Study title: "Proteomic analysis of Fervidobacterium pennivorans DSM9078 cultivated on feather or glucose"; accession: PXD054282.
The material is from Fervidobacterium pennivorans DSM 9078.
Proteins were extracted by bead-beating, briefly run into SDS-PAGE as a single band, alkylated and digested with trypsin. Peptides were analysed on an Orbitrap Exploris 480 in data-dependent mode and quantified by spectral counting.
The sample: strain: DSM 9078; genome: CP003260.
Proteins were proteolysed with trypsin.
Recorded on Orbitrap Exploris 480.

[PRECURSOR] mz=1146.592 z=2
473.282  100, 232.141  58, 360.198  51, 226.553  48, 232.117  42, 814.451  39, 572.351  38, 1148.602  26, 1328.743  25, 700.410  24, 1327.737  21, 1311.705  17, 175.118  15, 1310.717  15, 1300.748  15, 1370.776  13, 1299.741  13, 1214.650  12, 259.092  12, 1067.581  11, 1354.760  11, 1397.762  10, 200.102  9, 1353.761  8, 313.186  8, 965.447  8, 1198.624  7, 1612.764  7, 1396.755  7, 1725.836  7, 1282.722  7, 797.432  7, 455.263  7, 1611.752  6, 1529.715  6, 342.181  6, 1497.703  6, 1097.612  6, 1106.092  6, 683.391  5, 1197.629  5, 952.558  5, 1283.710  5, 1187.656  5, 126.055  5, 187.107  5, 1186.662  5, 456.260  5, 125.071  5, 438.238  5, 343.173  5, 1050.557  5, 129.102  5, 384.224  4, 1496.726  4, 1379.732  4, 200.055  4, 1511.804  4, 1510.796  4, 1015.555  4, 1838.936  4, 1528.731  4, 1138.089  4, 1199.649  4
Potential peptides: {"QAIAALIDRDFIC[+47.9847]NQVLQGR": 0.45, "QALAALIDRDFIC[+47.9847]NQVLQGR": 0.45}
What each peak is (first sequence): 175.118 is y1+, 232.141 is y2+, 360.198 is y3+, 473.282 is y4+, 572.351 is y5+, 700.410 is y6+, 814.451 is y7+, 965.447 is y8+, 1496.726 is y12+, 1611.752 is y13+, 200.102 is b2+, 313.186 is b3+, 384.224 is b4+, 455.263 is b5+, 952.558 is b9+, 1067.581 is b10+, 1214.650 is b11+, 1327.737 is b12+, 343.173 is y3-NH3+, 456.260 is y4-NH3+, 797.432 is y7-NH3+, 438.238 is b5-NH3+, 1050.557 is b10-NH3+, 1197.629 is b11-NH3+, 1310.717 is b12-NH3+, 1186.662 is a11+, 1299.741 is a12+, 1187.656 is a11+ isotope, 1198.624 is b11-NH3+ isotope, 1300.748 is a12+ isotope, 1328.743 is b12+ isotope, 1612.764 is y13+ isotope